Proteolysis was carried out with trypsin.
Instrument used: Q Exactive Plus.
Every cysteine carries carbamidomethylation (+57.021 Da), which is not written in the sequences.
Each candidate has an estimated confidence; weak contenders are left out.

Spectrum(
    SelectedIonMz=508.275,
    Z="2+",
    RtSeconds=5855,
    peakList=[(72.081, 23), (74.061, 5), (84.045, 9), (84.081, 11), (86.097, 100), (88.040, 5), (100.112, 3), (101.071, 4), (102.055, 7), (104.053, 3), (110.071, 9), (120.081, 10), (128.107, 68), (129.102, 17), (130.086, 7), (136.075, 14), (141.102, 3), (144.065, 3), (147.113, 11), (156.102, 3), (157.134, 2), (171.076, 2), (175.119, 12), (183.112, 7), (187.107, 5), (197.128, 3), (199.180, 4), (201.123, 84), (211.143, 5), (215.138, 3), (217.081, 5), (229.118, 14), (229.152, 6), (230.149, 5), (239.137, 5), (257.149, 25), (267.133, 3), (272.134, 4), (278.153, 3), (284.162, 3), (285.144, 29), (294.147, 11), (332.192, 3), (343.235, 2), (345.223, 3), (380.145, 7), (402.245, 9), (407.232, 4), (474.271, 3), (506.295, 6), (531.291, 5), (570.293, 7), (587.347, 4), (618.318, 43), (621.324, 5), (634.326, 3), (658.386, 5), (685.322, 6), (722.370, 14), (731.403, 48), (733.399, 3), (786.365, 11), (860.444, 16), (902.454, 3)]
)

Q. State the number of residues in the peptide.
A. 8 residues in total.

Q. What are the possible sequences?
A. [+42.0106]-IEISELNR
Est. probability: 85%
Alternatives: something else [15%]

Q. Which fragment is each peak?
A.
y1: 175.119
y3: 402.245
y4: 531.291
y5: 618.318
y6: 731.403
y7: 860.444
b1: 156.102
b2: 285.144
y2-17: 272.134
b2-18: 267.133
a1: 128.107
a2: 257.149
internal IS-18: 183.112
internal IS: 201.123
internal SE: 217.081
E-18 immonium: 84.045
L/I immonium: 86.097
E immonium: 102.055

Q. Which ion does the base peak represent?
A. m/z 86.097 corresponds to L/I immonium, i.e. the immonium ion of leucine or isoleucine.

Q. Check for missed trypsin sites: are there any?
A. Count: 0.

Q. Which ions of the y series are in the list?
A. y1, y3, y4, y5, y6 and y7.

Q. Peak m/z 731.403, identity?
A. m/z 731.403 corresponds to y6, i.e. the last 6 residues (ISELNR), charge 1+.